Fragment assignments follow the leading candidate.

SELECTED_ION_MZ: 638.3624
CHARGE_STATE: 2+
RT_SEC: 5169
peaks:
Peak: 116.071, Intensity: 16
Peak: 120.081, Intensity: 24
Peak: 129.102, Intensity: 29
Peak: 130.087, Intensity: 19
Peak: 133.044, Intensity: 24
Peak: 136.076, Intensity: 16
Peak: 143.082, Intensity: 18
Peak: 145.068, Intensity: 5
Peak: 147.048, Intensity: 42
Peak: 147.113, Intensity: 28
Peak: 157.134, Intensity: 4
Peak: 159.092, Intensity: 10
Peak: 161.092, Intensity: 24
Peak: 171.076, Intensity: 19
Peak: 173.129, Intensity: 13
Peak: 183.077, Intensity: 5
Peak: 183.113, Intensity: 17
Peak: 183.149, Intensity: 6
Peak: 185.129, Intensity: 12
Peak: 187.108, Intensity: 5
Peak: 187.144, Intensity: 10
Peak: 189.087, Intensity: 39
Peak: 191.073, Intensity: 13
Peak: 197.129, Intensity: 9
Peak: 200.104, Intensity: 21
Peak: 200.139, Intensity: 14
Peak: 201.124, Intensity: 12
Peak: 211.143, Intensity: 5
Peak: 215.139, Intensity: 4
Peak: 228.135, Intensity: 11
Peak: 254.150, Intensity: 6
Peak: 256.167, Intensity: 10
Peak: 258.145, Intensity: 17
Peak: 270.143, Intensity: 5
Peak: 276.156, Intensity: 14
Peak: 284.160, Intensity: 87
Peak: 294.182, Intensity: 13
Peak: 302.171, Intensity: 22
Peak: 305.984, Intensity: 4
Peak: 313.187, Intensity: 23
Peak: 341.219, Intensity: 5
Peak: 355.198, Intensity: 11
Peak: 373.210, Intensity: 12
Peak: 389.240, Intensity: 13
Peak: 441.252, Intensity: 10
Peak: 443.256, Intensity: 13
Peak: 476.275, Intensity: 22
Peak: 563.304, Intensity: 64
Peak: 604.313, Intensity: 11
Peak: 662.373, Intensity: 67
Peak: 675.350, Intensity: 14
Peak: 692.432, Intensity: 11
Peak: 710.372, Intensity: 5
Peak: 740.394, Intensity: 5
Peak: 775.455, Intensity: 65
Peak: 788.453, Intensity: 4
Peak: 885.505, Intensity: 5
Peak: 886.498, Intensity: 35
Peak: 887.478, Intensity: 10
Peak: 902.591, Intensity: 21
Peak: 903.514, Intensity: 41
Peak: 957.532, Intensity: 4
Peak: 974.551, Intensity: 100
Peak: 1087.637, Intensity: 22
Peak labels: y9 at 974.551 | b3-18 at 284.160 | y6 at 662.373 | y7 at 775.455 | y5 at 563.304 | y8 at 903.514 | b2 at 189.087 | y8-17 at 886.498 | y1-18 at 129.102 | y1 at 147.113 | a2 at 161.092 | internal IAQ at 313.187 | b3 at 302.171 | y10 at 1087.637 | y4 at 476.275 | internal AQ at 200.104 | b2-18 at 171.076 | y1-17 at 130.087 | y2-18 at 258.145 | internal SL-18 at 183.113 | y2 at 276.156 | y8-18^2+ at 443.256 | internal SL-28 at 173.129 | y3 at 389.240 | b4 at 373.210 | internal IA at 185.129 | internal SL at 201.124 | b4-18 at 355.198 | b9 at 887.478 | internal TI-28 at 187.144 | internal TI-18 at 197.129 | y8-18 at 885.505 | internal QLV at 341.219 | internal VS at 187.108 | internal TI at 215.139 | y9-17 at 957.532 | internal IA-28 at 157.134
Call: STIAQLVSSLEK
ID confidence: firm, 99%
Theoretical neutral mass: 1274.7082 Da; Intensity explained: 74%; Cleavages seen: 10 of 11; Source protein: ATP synthase subunit alpha (atpA, Q180W8); Residues: 203-214; Stretches of unproven order: S1-T2

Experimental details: Species sampled: Clostridioides difficile 630. The proteins underwent trypsin digestion. Peptides were fragmented with HCD and the spectra were recorded on Q Exactive HF.